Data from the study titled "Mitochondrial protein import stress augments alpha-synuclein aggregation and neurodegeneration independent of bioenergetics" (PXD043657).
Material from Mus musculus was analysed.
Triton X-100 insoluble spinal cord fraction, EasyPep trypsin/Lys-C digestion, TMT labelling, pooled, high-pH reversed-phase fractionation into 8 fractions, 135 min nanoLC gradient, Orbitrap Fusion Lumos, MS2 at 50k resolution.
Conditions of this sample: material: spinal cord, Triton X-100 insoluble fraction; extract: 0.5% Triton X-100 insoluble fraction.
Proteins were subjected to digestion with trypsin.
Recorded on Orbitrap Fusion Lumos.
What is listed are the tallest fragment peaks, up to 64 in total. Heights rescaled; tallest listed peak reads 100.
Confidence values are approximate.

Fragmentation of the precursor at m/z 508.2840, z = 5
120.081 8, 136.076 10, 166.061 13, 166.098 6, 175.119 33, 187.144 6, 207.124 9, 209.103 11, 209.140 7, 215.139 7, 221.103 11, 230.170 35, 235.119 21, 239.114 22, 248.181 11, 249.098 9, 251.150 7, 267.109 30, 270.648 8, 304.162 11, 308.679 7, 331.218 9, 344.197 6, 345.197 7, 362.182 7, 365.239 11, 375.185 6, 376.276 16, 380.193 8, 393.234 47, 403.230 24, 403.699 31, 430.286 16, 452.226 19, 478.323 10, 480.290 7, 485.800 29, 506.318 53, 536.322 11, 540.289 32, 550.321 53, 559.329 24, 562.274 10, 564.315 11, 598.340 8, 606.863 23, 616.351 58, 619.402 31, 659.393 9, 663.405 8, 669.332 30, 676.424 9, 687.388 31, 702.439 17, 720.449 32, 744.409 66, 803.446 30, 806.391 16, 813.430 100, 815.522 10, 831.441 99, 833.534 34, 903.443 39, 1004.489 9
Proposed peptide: [TMT6plex]-YILTLHELLAHTPHEHVER
Probability: 0.50
Alternative assignments: [TMT6plex]-YIITLHELLAHTPHEHVER (confidence 0.50)
The I/L forms fit the peaks equally well.
Observed mass: 2536.384 Da
Fragment ions for the leading candidate: [(175.119, "y1 +R"), (304.162, "y2 +E"), (403.230, "y3 +V"), (540.289, "y4 +H"), (270.648, "y4++"), (669.332, "y5 +E"), (806.391, "y6 +H"), (403.699, "y6++"), (903.443, "y7 +P"), (452.226, "y7++"), (1004.489, "y8 +T"), (393.234, "b1 +[TMT6plex]-Y"), (506.318, "b2 +I"), (619.402, "b3 +L"), (720.449, "b4 +T"), (833.534, "b5 +L"), (485.800, "b6++ +H"), (550.321, "b7++ +E"), (606.863, "b8++ +L"), (663.405, "b9++ +L"), (562.274, "y9-H2O++"), (702.439, "b4-H2O"), (815.522, "b5-H2O"), (365.239, "a1"), (478.323, "a2"), (187.144, "internal LT-CO"), (207.124, "internal PH-CO"), (209.103, "internal AH"), (215.139, "internal LT"), (221.103, "internal HT-H2O"), (235.119, "internal PH"), (239.114, "internal HT"), (249.098, "internal HE-H2O"), (251.150, "internal LH"), (267.109, "internal HE"), (362.182, "internal LHE-H2O"), (380.193, "internal LHE"), (136.076, "imm Y"), (230.170, "cleaved tag")]